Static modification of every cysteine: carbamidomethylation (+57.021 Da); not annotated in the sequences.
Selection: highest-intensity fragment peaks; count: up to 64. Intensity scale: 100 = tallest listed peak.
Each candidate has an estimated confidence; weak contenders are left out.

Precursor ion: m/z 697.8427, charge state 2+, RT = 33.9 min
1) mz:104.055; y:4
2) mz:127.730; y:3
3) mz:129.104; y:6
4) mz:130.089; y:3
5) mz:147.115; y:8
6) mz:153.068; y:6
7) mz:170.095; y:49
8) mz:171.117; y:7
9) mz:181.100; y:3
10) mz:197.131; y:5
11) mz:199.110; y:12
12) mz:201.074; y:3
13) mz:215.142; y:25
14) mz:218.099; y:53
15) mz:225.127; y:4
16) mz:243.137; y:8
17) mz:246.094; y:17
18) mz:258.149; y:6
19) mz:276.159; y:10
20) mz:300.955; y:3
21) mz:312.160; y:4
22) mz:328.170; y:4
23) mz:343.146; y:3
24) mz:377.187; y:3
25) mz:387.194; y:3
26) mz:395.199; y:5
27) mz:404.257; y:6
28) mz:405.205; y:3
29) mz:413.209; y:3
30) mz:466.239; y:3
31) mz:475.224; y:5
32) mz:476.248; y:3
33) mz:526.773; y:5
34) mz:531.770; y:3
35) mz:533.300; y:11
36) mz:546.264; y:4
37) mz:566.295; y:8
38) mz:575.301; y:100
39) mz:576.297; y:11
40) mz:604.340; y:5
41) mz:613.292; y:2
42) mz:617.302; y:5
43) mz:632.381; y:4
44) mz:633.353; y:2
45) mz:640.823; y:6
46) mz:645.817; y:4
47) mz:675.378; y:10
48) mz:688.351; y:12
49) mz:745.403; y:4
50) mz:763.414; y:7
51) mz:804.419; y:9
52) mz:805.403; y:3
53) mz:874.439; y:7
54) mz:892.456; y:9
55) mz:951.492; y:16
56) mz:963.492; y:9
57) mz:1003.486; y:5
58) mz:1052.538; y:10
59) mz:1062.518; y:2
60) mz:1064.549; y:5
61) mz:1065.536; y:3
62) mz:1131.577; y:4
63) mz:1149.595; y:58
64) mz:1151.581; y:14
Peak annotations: 147.115 is y1 | 276.159 is y2 | 405.205 is y3 | 533.300 is y4 | 604.340 is y5 | 675.378 is y6 | 804.419 is y7 | 951.492 is y8 | 476.248 is y8²⁺ | 1052.538 is y9 | 526.773 is y9²⁺ | 1149.595 is y10 | 575.301 is y10²⁺ | 640.823 is y11²⁺ | 246.094 is b2 | 343.146 is b3 | 129.104 is y1-H2O | 130.089 is y1-NH3 | 258.149 is y2-H2O | 387.194 is y3-H2O | 1131.577 is y10-H2O | 566.295 is y10-H2O²⁺ | 218.099 is a2 | 171.117 is internal-PT-CO | 181.100 is internal-PT-H2O | 199.110 is internal-PT | 475.224 is internal-PTFE | 546.264 is internal-PTFEA | 617.302 is internal-PTFEAA | 104.055 is imm(M)
Interpretation: NMPTFEAAKEEK
Confidence: near certain
Modified residues: none | Molecular formula: C60H95N15O21S | Explained intensity: 62% | Bond coverage: 11 of 11 | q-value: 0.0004 | Protein: Tyrosine--tRNA ligase (tyrS, A0A2R8A3N8) | Residues: 341-352 | Species: Carnobacterium divergens | Observed mass: 1393.671 Da | Stretches of unproven order: none
Likely also present: ELSTAEMVEKEK, 2+, precursor 697.35. Ions: 243.137 is b2 | 404.257 is y3 | 763.414 is y6 | 892.456 is y7 | 963.492 is y8 | 1064.549 is y9 | 1151.581 is y10

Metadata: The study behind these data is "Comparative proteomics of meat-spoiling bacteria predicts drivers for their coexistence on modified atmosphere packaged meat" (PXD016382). Experimental condition: material: bacterial cells; medium: meat simulation medium; time: exponential growth phase. Digestion was done with trypsin. Recorded with HCD fragmentation (instrument: Q Exactive HF-X).